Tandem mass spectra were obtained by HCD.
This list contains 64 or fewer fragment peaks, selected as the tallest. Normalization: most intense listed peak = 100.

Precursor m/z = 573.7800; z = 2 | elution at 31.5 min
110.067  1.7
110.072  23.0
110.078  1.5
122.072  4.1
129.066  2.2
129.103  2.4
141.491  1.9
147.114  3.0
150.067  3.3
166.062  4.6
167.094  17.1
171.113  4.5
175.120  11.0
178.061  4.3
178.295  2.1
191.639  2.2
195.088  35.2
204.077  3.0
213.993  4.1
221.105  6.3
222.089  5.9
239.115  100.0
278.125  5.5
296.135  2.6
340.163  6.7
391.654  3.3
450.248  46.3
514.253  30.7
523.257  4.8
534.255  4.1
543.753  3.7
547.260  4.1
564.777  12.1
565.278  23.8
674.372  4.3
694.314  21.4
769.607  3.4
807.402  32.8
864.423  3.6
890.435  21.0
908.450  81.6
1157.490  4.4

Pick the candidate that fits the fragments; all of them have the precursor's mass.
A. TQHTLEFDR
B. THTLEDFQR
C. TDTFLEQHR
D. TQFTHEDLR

Selected: B, THTLEDFQR. Looking at matched b and y ions, we get 2 for A, 9 for B, 2 for C and 2 for D.

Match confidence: 0.99
Fragment ions:
239.12 → b2
908.45 → y7
450.25 → y3
807.40 → y6
514.25 → y8-18^2
565.28 → y4
110.07 → H immonium
694.31 → y5
890.44 → y7-18
564.78 → precursor-18^2
175.12 → y1
340.16 → b3
221.11 → b2-18
523.26 → y8^2
547.26 → y4-18